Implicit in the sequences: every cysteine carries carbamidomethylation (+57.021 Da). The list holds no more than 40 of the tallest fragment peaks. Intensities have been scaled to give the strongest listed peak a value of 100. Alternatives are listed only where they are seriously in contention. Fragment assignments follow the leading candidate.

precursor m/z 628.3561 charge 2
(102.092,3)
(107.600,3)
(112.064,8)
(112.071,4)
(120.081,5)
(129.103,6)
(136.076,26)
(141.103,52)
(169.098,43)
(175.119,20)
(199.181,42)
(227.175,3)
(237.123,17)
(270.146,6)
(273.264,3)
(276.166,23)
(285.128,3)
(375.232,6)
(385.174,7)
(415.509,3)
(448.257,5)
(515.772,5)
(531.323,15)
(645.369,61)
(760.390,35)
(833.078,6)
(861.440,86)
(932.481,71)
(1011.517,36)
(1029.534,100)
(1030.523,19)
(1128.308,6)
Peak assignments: 1029.534 -> y10, 861.440 -> y8, 932.481 -> y9, 645.369 -> y6, 141.103 -> int(PA-CO), 169.098 -> int(PA), 199.181 -> a2, 1011.517 -> y10-H2O, 760.390 -> y7, 276.166 -> y2, 175.119 -> y1, 531.323 -> y5, 385.174 -> int(PATD), 375.232 -> y3, 270.146 -> int(PAT), 227.175 -> b2
Possible sequences: {"IIPATDNGVVTR": "very strong, 99%"}
Modified residues: none | Elemental formula: C54H94N16O18 | Explained intensity: 83% | Bonds covered: 9 of 11 | From protein: Protein HflK (TPE_2040, S6A8W0) | Neutral mass: 1254.698 Da | Order not fixed by the main ion series: G8-V9

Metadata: Sample details: organism: Treponema pedis; material: cell pellet. Digestion was done with trypsin. MS/MS acquired on Q Exactive.